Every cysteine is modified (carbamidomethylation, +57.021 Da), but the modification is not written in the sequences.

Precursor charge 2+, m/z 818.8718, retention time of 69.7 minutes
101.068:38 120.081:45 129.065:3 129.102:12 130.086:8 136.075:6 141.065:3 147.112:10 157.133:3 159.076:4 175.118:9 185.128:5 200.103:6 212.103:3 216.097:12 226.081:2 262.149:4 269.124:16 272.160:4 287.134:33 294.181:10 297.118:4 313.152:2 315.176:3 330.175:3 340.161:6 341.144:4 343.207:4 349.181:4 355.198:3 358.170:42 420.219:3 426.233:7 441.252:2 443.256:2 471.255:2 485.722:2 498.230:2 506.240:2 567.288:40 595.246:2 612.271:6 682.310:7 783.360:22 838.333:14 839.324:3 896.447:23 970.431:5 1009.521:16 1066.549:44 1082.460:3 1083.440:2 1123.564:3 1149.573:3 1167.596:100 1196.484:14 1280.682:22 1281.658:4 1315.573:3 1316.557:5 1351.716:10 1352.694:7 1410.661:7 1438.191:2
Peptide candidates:
1. (pyro)-QDPNERDPFNFFK (confidence 99%)
Modified residues: cyclisation to pyroglutamate on the N-terminus
Formula: C75H101N19O23
Protein: ATP-dependent zinc metalloprotease FtsH (ftsH, A0AA87TEG4)
Position in protein: 10-22
Observed mass: 1635.729 Da
Order not shown by the fragments: Q1-D2, P3-D7, P8-F9
Interpreted peaks:
| m/z | ion |
|---|---|
| 120.081 | F immonium |
| 129.102 | y1-H2O |
| 130.086 | y1-NH3 |
| 147.112 | y1 |
| 294.181 | y2 |
| 441.252 | y3 |
| 838.333 | b7 |
| 896.447 | y7-H2O |
| 1082.460 | b9 |
| 1196.484 | b10 |
| 1410.661 | y11 |
Another precursor seems to contribute: ASQAITGLLTDFASSR (2+, m/z 819.43): b2 159.076, y1 175.118, y2 262.149, b3 287.134, y3 349.181, b4 358.170, y4 420.219, b5 471.255, y5 567.288, y6 682.310, y7 783.360, y10 1066.549, y11 1167.596, y12 1280.682, y13 1351.716

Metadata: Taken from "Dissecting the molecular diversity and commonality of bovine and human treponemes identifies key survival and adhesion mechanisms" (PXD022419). Experimental condition: material: cell pellet. Peptides were produced with trypsin as the protease. Acquisition was done on Q Exactive.